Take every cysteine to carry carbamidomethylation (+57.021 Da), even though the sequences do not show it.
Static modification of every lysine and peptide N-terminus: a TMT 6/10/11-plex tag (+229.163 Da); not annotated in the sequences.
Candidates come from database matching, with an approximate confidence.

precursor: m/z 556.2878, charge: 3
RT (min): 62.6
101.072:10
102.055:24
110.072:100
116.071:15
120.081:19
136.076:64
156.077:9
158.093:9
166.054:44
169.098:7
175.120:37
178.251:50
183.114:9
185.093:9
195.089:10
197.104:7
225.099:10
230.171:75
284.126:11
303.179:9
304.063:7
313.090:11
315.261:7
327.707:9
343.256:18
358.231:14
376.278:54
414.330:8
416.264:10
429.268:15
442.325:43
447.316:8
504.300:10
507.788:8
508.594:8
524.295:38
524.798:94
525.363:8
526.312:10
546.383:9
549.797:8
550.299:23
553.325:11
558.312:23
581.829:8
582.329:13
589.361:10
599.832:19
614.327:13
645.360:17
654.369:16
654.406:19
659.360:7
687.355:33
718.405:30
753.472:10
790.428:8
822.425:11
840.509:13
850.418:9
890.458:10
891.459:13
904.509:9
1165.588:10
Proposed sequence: QAEEYYTHLQR
Match probability: 99%
Modifications: only the fixed ones
Calculated mass: 1665.8314 Da
Precursor mass error: +6.1 ppm
Bonds covered: 10 of 10
Source protein: Protein GrpE (grpE, B8FUN5)
Position in protein: 74-84
Precursor neutral mass: 1665.842 Da
Cleavage: one end was not made by the enzyme
Order not shown by the fragments: none
Interpreted peaks: 110.07 [imm(H)] | 230.17 [tag ion] | 136.08 [imm(Y)] | 175.12 [y_1] | 687.36 [b_4] | 102.06 [imm(E)] | 558.31 [b_3] | 654.37 [y_5] | 429.27 [b_2] | 358.23 [b_1] | 822.43 [a_5] | 553.33 [y_4] | 416.26 [y_3] | 101.07 [imm(Q)] | 850.42 [b_5] | 303.18 [y_2] | 158.09 [y_1-NH3] | 659.36 [a_4]

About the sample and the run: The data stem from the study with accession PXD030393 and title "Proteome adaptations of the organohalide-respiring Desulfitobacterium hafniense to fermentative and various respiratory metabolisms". The sample under study is from Desulfitobacterium hafniense DCB-2. Digestion enzyme: trypsin. Data were collected with HCD fragmentation on Orbitrap Fusion Lumos.